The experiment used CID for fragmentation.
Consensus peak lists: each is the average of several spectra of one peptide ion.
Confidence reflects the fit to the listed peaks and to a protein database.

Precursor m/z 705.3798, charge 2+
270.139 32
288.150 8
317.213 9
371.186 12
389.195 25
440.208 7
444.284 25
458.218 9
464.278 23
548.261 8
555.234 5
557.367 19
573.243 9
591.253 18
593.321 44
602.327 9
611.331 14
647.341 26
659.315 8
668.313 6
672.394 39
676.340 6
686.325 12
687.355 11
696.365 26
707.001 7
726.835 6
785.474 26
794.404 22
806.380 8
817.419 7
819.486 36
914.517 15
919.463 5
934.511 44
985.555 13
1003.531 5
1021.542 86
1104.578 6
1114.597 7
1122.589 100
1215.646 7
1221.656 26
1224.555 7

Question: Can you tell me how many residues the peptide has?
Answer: 13 amino acid residues.

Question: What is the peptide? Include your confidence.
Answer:
#1 STVTSDIIEFLGK - high, 99%

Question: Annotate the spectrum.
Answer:
270.139 b_3-H2O
288.150 b_3
317.213 y_3
371.186 b_4-H2O
389.195 b_4
458.218 b_5-H2O
464.278 y_4
573.243 b_6-H2O
591.253 b_6
593.321 y_5
602.327 y_11-H2O++
611.331 y_11++
686.325 b_7-H2O
696.365 prec-H2O++
817.419 b_8
819.486 y_7
934.511 y_8
1003.531 y_9-H2O
1021.542 y_9
1104.578 y_10-H2O
1122.589 y_10
1221.656 y_11

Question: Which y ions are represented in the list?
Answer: y3, y4, y5, y7, y8, y9, y10 and y11.

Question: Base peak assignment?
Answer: Ion: y_10. m/z: 1122.589. Corresponds to the last 10 residues (TSDIIEFLGK), charge 1+.